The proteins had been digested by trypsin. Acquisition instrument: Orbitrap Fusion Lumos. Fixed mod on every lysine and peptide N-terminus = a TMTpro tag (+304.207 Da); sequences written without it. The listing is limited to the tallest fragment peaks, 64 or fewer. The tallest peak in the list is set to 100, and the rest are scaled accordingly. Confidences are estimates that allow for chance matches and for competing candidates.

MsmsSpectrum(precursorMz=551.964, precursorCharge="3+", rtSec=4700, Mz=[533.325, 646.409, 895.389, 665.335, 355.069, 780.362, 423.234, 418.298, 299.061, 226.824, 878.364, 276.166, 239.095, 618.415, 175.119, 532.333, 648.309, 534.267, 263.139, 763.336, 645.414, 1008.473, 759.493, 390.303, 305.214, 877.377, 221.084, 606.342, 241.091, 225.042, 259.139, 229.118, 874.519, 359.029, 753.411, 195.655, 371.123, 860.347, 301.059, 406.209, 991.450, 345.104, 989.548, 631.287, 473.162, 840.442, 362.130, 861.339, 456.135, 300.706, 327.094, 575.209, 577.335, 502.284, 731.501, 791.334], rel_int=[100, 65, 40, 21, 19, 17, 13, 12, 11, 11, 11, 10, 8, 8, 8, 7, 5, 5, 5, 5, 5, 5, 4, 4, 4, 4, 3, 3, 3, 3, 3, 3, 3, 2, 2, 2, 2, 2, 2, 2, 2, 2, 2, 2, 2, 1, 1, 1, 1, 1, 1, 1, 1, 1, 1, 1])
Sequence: IN(+0.98)LLDDNQFTR (prob. 0.99)
Modified residues: deamidation on N2; Elemental formula: C66[13C]7H117N17[15N]2O24; Calculated monoisotopic mass: 1652.8694 Da; Stretches of unproven order: N7-Q8
Marked peaks: y1 at 175.12, N(+0.98)L internal at 229.12, y2-NH3 at 259.14, y2 at 276.17, cleaved tag at 305.21, DDN internal at 345.10, a1 at 390.30, y3-NH3 at 406.21, b1 at 418.30, y3 at 423.23, DDNQ internal at 473.16, b2 at 533.33, y4-NH3 at 534.27, a3 at 618.42, b3 at 646.41, y5-NH3 at 648.31, y5 at 665.34, a4 at 731.50, b4 at 759.49, y6-NH3 at 763.34, y6 at 780.36, b5 at 874.52, y7-H2O at 877.38, y7-NH3 at 878.36, y7 at 895.39, b6 at 989.55, y8-NH3 at 991.45, y8 at 1008.47